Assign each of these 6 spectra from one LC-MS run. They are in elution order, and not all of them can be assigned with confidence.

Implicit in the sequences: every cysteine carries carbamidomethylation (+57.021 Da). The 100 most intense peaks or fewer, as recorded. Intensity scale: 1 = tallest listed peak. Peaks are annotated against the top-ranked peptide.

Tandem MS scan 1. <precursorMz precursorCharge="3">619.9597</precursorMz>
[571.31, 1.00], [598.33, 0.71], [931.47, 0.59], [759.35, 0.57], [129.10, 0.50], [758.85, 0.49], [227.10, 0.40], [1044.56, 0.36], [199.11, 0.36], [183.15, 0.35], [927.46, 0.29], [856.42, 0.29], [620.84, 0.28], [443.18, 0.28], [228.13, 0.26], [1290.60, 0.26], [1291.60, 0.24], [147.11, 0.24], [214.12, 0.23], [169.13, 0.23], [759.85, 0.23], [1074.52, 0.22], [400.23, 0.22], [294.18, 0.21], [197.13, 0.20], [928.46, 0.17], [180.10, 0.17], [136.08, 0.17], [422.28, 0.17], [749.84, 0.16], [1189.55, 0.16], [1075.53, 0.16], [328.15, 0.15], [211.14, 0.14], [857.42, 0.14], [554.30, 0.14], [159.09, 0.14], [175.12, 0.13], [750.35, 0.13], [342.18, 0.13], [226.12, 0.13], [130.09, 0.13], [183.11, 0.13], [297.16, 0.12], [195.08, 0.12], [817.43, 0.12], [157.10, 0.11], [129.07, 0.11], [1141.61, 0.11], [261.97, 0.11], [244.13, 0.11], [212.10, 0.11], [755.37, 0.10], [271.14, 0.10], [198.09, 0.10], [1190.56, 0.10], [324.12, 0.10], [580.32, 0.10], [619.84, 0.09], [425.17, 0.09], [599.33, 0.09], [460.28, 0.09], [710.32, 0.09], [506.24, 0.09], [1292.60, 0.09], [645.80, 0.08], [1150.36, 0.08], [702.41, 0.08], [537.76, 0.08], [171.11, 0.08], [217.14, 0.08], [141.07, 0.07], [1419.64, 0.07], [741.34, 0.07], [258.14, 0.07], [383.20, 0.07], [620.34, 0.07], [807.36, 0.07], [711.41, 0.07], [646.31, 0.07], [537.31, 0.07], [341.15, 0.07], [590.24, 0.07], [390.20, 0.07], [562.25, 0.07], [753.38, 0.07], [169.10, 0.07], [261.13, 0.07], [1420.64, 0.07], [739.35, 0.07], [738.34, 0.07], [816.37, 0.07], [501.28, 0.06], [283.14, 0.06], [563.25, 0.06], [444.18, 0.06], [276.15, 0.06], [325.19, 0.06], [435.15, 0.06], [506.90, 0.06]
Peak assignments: 147.11 -> y1 | 294.18 -> y2 | 422.28 -> y3 | 537.31 -> y4 | 755.37 -> y5 | 856.42 -> y6 | 927.46 -> y7 | 1074.52 -> y8 | 537.76 -> y8(2+) | 1189.55 -> y9 | 1290.60 -> y10 | 645.80 -> y10(2+) | 1419.64 -> y11 | 710.32 -> y11(2+) | 758.85 -> y12(2+) | 129.07 -> b2 | 228.13 -> b3 | 342.18 -> b4 | 129.10 -> y1-H2O | 130.09 -> y1-NH3 | 738.34 -> y5-NH3 | 749.84 -> y12-H2O(2+) | 807.36 -> y13-NH3(2+) | 271.14 -> internal GVN | 328.15 -> internal PET | 341.15 -> internal NPE | 435.15 -> internal TW[Dioxidation]D | 443.18 -> internal PETD | 563.25 -> internal TW[Dioxidation]DK | 590.24 -> internal PETDF | 159.09 -> immonium W | 444.18 -> internal PETD+i | 646.31 -> y10(2+)+i | 750.35 -> y12-H2O(2+)+i | 759.35 -> y12(2+)+i | 759.85 -> y12(2+)+2i | 857.42 -> y6+i | 928.46 -> y7+i | 1075.53 -> y8+i | 1190.56 -> y9+i | 1291.60 -> y10+i | 1292.60 -> y10+2i | 1420.64 -> y11+i
Assignment: AGVNPETDFATW[Dioxidation]DKFK (prob. 90%)
Monoisotopic mass: 1856.8581 Da
Species: Acetivibrio thermocellus

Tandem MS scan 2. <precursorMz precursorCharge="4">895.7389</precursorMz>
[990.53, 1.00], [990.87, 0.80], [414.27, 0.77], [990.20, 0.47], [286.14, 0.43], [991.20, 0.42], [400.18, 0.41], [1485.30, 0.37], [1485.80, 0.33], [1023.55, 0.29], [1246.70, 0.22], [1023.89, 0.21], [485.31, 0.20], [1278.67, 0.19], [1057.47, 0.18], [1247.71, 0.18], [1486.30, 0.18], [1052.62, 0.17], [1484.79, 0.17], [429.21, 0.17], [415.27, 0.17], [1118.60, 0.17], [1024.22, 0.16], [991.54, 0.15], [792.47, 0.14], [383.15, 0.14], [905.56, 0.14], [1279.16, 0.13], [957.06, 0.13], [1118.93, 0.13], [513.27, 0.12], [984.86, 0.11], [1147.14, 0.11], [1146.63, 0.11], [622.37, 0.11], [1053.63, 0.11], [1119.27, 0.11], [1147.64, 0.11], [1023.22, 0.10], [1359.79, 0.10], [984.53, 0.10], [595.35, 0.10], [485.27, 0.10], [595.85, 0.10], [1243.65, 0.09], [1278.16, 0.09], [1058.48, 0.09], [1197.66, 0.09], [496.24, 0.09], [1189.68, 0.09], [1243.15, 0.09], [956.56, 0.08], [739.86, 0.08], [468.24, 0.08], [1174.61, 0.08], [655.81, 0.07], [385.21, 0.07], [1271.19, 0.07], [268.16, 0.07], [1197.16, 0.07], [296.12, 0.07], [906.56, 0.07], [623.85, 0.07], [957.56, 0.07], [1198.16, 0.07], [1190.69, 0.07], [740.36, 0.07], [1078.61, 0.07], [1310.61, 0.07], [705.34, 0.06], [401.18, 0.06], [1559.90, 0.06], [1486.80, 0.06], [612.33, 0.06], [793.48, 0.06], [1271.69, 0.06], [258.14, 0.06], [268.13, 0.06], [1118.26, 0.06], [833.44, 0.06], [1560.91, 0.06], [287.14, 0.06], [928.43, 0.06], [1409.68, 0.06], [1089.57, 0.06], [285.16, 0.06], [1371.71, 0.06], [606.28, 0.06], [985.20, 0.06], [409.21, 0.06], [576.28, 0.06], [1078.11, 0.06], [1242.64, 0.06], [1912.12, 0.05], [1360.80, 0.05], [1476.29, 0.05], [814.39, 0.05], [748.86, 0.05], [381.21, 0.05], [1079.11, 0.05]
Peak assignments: 414.27 -> y4 | 485.31 -> y5 | 622.37 -> y6 | 792.47 -> y8 | 905.56 -> y9 | 1052.62 -> y10 | 1189.68 -> y11 | 595.35 -> y11(2+) | 1246.70 -> y12 | 623.85 -> y12(2+) | 1359.79 -> y13 | 1559.90 -> y15 | 1912.12 -> y19 | 956.56 -> y19(2+) | 1078.11 -> y21(2+) | 1146.63 -> y22(2+) | 1197.16 -> y23(2+) | 1484.79 -> y27(2+) | 990.20 -> y27(3+) | 1023.22 -> y28(3+) | 1118.26 -> y31(3+) | 285.16 -> b3 | 400.18 -> b4 | 513.27 -> b5 | 612.33 -> b6 | 268.13 -> b3-NH3 | 383.15 -> b4-NH3 | 496.24 -> b5-NH3 | 485.27 -> a5 | 268.16 -> internal PGI | 286.14 -> internal LGD | 385.21 -> internal GDIV | 429.21 -> internal PIW[Dioxidation] | 576.28 -> internal PIW[Dioxidation]F | 814.39 -> internal PIW[Dioxidation]FTH | 287.14 -> internal LGD+i | 401.18 -> b4+i | 415.27 -> y4+i | 595.85 -> y11(2+)+i | 793.48 -> y8+i | 906.56 -> y9+i | 957.06 -> y19(2+)+i | 957.56 -> y19(2+)+2i | 990.53 -> y27(3+)+i | 990.87 -> y27(3+)+2i | 991.20 -> y27(3+)+3i | 1023.55 -> y28(3+)+i | 1023.89 -> y28(3+)+2i | 1024.22 -> y28(3+)+3i | 1053.63 -> y10+i | 1078.61 -> y21(2+)+i | 1079.11 -> y21(2+)+2i | 1118.60 -> y31(3+)+i | 1118.93 -> y31(3+)+2i | 1119.27 -> y31(3+)+3i | 1147.14 -> y22(2+)+i | 1147.64 -> y22(2+)+2i | 1190.69 -> y11+i | 1197.66 -> y23(2+)+i | 1198.16 -> y23(2+)+2i | 1247.71 -> y12+i | 1360.80 -> y13+i | 1485.30 -> y27(2+)+i | 1485.80 -> y27(2+)+2i | 1486.30 -> y27(2+)+3i | 1560.91 -> y15+i
Assignment: NLGDIVPIW[Dioxidation]FTHNEPGVVSLLGHFLGIHAPGIK (prob. 85%)
Monoisotopic mass: 3578.9038 Da
Species: Acetivibrio thermocellus

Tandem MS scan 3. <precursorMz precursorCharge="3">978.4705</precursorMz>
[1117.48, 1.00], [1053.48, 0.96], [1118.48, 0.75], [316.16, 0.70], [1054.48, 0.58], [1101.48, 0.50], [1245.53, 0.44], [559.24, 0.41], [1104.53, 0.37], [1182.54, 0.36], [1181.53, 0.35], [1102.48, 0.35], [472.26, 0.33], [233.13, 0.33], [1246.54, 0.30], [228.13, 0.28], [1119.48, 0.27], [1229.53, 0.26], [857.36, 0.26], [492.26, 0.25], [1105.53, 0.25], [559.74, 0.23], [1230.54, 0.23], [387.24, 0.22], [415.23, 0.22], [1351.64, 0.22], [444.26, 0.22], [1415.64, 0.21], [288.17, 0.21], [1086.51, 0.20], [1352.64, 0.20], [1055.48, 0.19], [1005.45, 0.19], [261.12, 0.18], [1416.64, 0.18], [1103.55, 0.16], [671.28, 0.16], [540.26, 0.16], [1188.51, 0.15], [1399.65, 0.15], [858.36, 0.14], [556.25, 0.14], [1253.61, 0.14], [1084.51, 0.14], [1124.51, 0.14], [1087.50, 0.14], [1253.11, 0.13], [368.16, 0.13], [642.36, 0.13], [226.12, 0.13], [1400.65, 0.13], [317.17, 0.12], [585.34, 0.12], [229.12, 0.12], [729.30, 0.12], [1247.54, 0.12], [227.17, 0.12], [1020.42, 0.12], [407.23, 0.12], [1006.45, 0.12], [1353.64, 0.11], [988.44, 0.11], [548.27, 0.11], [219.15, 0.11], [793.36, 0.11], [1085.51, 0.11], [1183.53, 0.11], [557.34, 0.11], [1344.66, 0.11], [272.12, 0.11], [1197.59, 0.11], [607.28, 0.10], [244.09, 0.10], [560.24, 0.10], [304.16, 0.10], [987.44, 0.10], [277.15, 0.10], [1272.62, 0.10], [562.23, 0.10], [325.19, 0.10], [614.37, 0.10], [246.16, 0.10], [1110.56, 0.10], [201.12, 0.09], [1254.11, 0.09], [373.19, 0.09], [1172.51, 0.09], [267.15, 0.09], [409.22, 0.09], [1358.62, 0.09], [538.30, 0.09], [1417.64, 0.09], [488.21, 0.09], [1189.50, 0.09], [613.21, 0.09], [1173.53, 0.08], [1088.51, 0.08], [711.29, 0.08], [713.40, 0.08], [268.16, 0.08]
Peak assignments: 246.16 -> y2 | 409.22 -> y3 | 556.25 -> y4 | 671.28 -> y5 | 857.36 -> y6 | 1020.42 -> y7 | 1117.48 -> y8 | 559.24 -> y8(2+) | 1188.51 -> y9 | 1245.53 -> y10 | 1358.62 -> y11 | 1415.64 -> y12 | 229.12 -> b2 | 729.30 -> b7 | 1005.45 -> b9 | 1104.53 -> b10 | 1272.62 -> b12 | 492.26 -> y4-CH4SO | 607.28 -> y5-CH4SO | 793.36 -> y6-CH4SO | 1053.48 -> y8-CH4SO | 1124.51 -> y9-CH4SO | 1181.53 -> y10-CH4SO | 1351.64 -> y12-CH4SO | 613.21 -> b6-NH3 | 711.29 -> b7-H2O | 987.44 -> b9-H2O | 988.44 -> b9-NH3 | 1086.51 -> b10-H2O | 201.12 -> a2 | 226.12 -> internal GAP | 228.13 -> internal GLG | 268.16 -> internal VPA | 272.12 -> internal N[Deamidated]GV | 304.16 -> internal FVG | 316.16 -> internal PAF | 415.23 -> internal VPAF | 472.26 -> internal PAFVG | 562.23 -> internal PYWD | 585.34 -> internal PAFVGL | 317.17 -> internal PAF+i | 559.74 -> y8(2+)+i | 560.24 -> y8(2+)+2i | 858.36 -> y6+i | 1006.45 -> b9+i | 1054.48 -> y8-CH4SO+i | 1055.48 -> y8-CH4SO+2i | 1105.53 -> b10+i | 1118.48 -> y8+i | 1119.48 -> y8+2i | 1182.54 -> y10-CH4SO+i | 1183.53 -> y10-CH4SO+2i | 1246.54 -> y10+i | 1247.54 -> y10+2i | 1352.64 -> y12-CH4SO+i | 1353.64 -> y12-CH4SO+2i | 1416.64 -> y12+i | 1417.64 -> y12+2i
Assignment: VEDNN[Deamidated]GVYLVPAFVGLGAPYWDM[Oxidation]YAR (prob. 70%); alternatively VEDN[Deamidated]NGVYLVPAFVGLGAPYWDM[Oxidation]YAR (prob. 25%)
The site of the modification is ambiguous.
Species: Tepidanaerobacter acetatoxydans

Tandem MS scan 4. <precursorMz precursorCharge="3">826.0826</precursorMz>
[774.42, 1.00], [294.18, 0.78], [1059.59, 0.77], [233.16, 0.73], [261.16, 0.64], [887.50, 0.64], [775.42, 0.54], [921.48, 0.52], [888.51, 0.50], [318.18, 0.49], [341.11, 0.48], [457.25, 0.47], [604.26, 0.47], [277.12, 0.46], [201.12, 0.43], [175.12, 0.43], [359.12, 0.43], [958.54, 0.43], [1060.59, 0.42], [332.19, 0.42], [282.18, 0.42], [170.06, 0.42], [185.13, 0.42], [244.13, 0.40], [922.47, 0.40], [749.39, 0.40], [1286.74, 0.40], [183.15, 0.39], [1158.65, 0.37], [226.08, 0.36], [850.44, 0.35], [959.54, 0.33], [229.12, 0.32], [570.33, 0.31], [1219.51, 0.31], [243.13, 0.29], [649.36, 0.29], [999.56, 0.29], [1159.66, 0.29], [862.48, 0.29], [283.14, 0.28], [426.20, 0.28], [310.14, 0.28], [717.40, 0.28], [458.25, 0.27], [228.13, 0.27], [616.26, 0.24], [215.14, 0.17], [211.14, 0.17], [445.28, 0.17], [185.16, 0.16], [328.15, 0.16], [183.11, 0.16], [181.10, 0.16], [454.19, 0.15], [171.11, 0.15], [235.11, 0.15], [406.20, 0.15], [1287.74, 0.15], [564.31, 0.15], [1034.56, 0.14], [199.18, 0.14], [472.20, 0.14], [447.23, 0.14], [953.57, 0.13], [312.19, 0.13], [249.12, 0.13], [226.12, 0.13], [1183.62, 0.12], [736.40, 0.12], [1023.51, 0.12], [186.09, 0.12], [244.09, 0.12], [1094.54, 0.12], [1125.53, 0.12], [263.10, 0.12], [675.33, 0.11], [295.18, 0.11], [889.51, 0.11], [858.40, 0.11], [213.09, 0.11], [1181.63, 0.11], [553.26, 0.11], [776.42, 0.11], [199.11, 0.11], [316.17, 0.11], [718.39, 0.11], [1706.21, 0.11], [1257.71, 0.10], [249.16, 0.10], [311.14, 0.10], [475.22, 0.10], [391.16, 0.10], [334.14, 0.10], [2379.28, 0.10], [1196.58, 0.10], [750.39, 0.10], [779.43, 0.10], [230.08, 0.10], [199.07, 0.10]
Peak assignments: 294.18 -> y2 | 457.25 -> y3 | 570.33 -> y4 | 717.40 -> y5 | 774.42 -> y6 | 887.50 -> y7 | 958.54 -> y8 | 1059.59 -> y9 | 1158.65 -> y10 | 1257.71 -> y11 | 244.09 -> b2 | 359.12 -> b3 | 472.20 -> b4 | 616.26 -> b6 | 1219.51 -> b11 | 922.47 -> y16-NH3(2+) | 226.08 -> b2-H2O | 341.11 -> b3-H2O | 454.19 -> b4-H2O | 310.14 -> internal PTE-H2O | 318.18 -> internal IGF | 328.15 -> internal PTE | 475.22 -> internal PTEF | 604.26 -> internal PTEFE | 295.18 -> y2+i | 458.25 -> y3+i | 718.39 -> y5+i | 775.42 -> y6+i | 776.42 -> y6+2i | 959.54 -> y8+i | 1060.59 -> y9+i | 1159.66 -> y10+i
Assignment: ENN[Deamidated]LGSPTEFEVVTAIGFLYFK (prob. 98%)
Monoisotopic mass: 2475.2210 Da
Species: Tepidanaerobacter acetatoxydans

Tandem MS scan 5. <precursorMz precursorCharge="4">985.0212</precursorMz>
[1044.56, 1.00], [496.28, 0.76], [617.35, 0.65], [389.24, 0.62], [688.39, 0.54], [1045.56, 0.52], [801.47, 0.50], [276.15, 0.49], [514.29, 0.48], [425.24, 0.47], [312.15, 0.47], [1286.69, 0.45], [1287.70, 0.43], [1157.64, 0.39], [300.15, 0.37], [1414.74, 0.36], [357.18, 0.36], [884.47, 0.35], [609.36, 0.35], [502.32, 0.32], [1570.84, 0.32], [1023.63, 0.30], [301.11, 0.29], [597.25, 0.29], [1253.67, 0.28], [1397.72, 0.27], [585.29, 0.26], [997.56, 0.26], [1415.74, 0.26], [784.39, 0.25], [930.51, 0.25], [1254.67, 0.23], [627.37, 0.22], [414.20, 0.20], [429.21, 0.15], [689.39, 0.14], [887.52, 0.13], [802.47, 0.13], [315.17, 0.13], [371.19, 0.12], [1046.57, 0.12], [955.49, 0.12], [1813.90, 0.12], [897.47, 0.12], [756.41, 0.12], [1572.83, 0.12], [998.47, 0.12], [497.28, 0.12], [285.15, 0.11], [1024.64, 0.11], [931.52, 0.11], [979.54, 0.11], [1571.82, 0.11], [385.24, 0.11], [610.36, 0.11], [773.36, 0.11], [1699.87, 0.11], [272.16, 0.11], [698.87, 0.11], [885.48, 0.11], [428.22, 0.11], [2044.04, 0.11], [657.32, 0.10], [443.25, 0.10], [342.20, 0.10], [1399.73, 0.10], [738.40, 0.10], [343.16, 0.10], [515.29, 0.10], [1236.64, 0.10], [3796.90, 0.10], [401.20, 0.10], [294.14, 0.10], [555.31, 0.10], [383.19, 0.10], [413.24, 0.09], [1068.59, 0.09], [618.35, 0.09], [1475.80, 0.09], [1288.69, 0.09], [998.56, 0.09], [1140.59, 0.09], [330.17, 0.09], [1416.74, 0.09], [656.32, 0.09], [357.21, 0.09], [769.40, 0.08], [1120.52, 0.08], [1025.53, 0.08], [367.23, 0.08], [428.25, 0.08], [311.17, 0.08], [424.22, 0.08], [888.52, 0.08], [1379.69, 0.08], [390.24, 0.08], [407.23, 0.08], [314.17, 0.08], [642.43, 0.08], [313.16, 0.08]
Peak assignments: 276.15 -> y2 | 389.24 -> y3 | 502.32 -> y4 | 617.35 -> y5 | 688.39 -> y6 | 801.47 -> y7 | 930.51 -> y8 | 1044.56 -> y9 | 1157.64 -> y10 | 1286.69 -> y11 | 1414.74 -> y12 | 1570.84 -> y14 | 1699.87 -> y15 | 1813.90 -> y16 | 330.17 -> b3 | 443.25 -> b4 | 514.29 -> b5 | 627.37 -> b6 | 756.41 -> b7 | 884.47 -> b8 | 997.56 -> b9 | 1068.59 -> b10 | 1253.67 -> b12 | 1397.72 -> y12-NH3 | 698.87 -> y12-H2O(2+) | 955.49 -> y17-NH3(2+) | 312.15 -> b3-H2O | 425.24 -> b4-H2O | 496.28 -> b5-H2O | 609.36 -> b6-H2O | 738.40 -> b7-H2O | 979.54 -> b9-H2O | 1236.64 -> b12-NH3 | 272.16 -> internal SLA | 285.15 -> internal QGV | 300.15 -> internal AID | 301.11 -> internal NEG | 314.17 -> internal AIE | 342.20 -> internal IDI | 343.16 -> internal DIN | 357.18 -> internal INE | 371.19 -> internal IEQ | 385.24 -> internal ISLA | 413.24 -> internal AIDI | 414.20 -> internal INEG | 428.22 -> internal QAID | 429.21 -> internal TQQA | 313.16 -> b3-H2O+i | 390.24 -> y3+i | 497.28 -> b5-H2O+i | 515.29 -> b5+i | 610.36 -> b6-H2O+i | 618.35 -> y5+i | 689.39 -> y6+i | 802.47 -> y7+i | 885.48 -> b8+i | 931.52 -> y8+i | 998.56 -> b9+i | 1045.56 -> y9+i | 1046.57 -> y9+2i | 1254.67 -> b12+i | 1415.74 -> y12+i | 1416.74 -> y12+2i
Assignment: EISLAIEQIAQGVTQQAIDINEGVQEINELADIIEK at M+2 (prob. 95%)
Monoisotopic mass: 3934.0423 Da
Species: Acetivibrio thermocellus

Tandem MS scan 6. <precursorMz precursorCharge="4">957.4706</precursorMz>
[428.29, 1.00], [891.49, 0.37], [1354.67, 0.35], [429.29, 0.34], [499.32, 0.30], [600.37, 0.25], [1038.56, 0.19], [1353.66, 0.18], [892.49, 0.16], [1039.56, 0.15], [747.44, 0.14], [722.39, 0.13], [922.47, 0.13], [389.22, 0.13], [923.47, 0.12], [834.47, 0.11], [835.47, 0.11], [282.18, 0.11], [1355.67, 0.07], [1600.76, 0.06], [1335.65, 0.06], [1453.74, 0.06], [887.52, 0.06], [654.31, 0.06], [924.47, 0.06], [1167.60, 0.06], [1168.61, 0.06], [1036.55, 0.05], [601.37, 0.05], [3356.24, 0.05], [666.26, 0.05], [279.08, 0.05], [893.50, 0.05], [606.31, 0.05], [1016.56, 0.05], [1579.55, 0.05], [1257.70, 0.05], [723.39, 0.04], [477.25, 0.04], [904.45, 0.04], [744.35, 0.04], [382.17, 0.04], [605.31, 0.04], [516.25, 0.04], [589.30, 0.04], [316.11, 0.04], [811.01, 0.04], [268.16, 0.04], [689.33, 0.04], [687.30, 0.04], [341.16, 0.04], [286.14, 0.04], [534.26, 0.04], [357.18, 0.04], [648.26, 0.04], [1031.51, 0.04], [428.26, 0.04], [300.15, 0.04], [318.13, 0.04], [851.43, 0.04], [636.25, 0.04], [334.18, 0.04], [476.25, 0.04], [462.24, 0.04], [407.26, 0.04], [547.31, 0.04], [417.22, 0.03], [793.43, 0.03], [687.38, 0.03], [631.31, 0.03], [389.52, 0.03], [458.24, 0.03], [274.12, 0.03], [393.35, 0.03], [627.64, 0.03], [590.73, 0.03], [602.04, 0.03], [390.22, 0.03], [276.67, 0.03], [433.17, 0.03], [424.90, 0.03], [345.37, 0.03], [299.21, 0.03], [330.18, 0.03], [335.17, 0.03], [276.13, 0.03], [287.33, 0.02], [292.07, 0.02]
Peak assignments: 428.29 -> y4 | 499.32 -> y5 | 600.37 -> y6 | 747.44 -> y7 | 834.47 -> y8 | 891.49 -> y9 | 1038.56 -> y10 | 1167.60 -> y11 | 1353.66 -> y13 | 389.22 -> b3 | 476.25 -> b4 | 722.39 -> b6 | 851.43 -> b7 | 922.47 -> b8 | 1335.65 -> y13-H2O | 458.24 -> b4-H2O | 605.31 -> b5-H2O | 904.45 -> b8-H2O | 279.08 -> internal M[Oxidation]M | 282.18 -> internal PAL | 286.14 -> internal DIG | 300.15 -> internal VEA | 316.11 -> internal GEE | 318.13 -> internal TTD | 334.18 -> internal SFV | 390.22 -> b3+i | 429.29 -> y4+i | 601.37 -> y6+i | 606.31 -> b5-H2O+i | 723.39 -> b6+i | 835.47 -> y8+i | 892.49 -> y9+i | 893.50 -> y9+2i | 923.47 -> b8+i | 924.47 -> b8+2i | 1039.56 -> y10+i | 1168.61 -> y11+i | 1354.67 -> y13+i | 1355.67 -> y13+2i
Assignment: FLQSFVEALQNTTDIGSELM[Oxidation]MVGEEFGSFTAPALK at M+3 (prob. 50%); alternatively FLQSFVEALQNTTDIGSELMM[Oxidation]VGEEFGSFTAPALK at M+3 (prob. 35%)
The site of the modification is ambiguous.
Species: Coprothermobacter proteolyticus

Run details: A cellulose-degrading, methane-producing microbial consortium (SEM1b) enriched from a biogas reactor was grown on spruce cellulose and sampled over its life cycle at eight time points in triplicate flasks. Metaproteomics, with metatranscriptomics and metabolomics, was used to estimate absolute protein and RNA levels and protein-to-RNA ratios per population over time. Experimental condition: organism: SEM1b microbial consortium (Ruminiclostridium thermocellum, Coprothermobacter proteolyticus, Methanothermobacter thermautotrophicus and others); material: cells from culture; medium: spruce cellulose medium; time: 18 h. enzyme=trypsin. Which instrument and fragmentation? Q Exactive and HCD.